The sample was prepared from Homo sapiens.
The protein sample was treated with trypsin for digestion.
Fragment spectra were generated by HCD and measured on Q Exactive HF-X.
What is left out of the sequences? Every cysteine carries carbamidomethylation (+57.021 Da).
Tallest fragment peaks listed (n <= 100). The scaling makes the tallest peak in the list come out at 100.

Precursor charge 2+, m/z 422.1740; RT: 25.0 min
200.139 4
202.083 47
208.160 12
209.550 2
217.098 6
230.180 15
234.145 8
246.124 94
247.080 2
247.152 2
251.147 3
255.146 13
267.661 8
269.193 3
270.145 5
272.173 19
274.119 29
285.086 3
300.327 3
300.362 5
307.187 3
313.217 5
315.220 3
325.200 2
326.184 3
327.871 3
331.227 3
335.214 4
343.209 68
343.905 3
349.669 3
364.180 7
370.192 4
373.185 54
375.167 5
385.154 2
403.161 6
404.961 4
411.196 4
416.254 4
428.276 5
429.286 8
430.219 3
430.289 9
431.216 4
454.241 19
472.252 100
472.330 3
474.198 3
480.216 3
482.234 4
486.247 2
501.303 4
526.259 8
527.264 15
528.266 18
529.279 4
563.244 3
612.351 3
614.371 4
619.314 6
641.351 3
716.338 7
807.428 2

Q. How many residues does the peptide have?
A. The peptide has 7 residues.

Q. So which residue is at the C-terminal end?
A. R, that is, arginine.

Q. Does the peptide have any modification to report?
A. Yes, as follows: phosphorylation on S2.

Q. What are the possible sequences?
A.
1) GS[+79.9663]FEAPR (0.99)

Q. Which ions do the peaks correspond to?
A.
y2-NH3	255.15
y2	272.17
b3-H3PO4	274.12
y3-H2O	325.20
y3-NH3	326.18
y3	343.21
p-H3PO4++	373.19
y6-NH3++	385.15
b4-H3PO4	403.16
y4-H2O	454.24
y4	472.25
b5-H3PO4	474.20
y5	619.31

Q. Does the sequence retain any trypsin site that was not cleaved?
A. Missed cleavages: none.

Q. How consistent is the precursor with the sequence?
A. The mass error is +1.3 ppm, as the calculated m/z is 422.1735.

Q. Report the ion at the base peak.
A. Peak m/z 472.252 -> y4: the last 4 residues (EAPR), charge 1+.

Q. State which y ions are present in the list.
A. y2, y3, y4 and y5.